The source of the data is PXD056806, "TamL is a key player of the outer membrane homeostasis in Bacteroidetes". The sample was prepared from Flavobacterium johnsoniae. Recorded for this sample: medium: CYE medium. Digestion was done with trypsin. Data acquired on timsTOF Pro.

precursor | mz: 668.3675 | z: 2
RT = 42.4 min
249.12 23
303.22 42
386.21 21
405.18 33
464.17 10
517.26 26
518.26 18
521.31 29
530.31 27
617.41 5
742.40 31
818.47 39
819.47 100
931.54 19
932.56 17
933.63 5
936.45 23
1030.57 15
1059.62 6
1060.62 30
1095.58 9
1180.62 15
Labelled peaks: 303.22 (y2+) | 818.47 (y7+) | 931.54 (y8+) | 1059.62 (y9+) | 530.31 (y9++) | 405.18 (b3+) | 518.26 (b4+) | 521.31 (y9-H2O++)
Proposed sequence: FEQLSDTLVKR - high
Mods: none
Molecular formula: C59H98N16O19
Calculated monoisotopic mass: 1334.7194 Da
Precursor error: +0.8 ppm
Bonds covered: 4 of 10
From protein: Chaperone protein DnaK (dnaK, A5FGL1)
Order not shown by the fragments: F1-E2, S5-V9, K10-R11